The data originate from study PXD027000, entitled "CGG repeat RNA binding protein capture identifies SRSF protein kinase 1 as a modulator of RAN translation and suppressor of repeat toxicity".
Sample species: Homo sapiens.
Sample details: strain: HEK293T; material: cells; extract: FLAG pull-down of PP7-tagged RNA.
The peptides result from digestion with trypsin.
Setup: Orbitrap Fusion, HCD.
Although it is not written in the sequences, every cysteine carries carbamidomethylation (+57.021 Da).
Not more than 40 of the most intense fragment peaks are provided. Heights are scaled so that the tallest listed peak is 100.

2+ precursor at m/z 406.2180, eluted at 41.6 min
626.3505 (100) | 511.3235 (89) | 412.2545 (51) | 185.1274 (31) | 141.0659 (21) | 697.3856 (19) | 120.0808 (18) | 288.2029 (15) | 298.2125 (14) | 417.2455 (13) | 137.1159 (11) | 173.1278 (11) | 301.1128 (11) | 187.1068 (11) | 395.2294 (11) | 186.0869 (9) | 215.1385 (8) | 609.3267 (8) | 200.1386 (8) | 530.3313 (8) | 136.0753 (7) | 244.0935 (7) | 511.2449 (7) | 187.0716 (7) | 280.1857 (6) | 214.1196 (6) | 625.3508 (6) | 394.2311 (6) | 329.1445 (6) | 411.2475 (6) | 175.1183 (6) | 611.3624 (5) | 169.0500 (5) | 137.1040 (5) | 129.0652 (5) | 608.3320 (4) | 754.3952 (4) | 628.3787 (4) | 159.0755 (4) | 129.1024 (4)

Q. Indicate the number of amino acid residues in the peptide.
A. Residue count: 8.

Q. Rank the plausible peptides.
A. GGADVNIR[Label:13C(6)15N(4)]
ID confidence: 0.99
Competing matches: none

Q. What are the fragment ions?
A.
626.3505: y5
511.3235: y4
412.2545: y3
185.1274: y1
697.3856: y6
298.2125: y2
301.1128: b4
395.2294: y3-NH3
186.0869: b3
609.3267: y5-NH3
244.0935: int. GAD
187.0716: int. AD
214.1196: int. VN
329.1445: int. DVN
129.0652: int. GA
608.3320: y5-H2O
159.0755: int. AD-CO

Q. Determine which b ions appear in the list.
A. b3 and b4.

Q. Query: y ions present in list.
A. y1, y2, y3, y4, y5 and y6.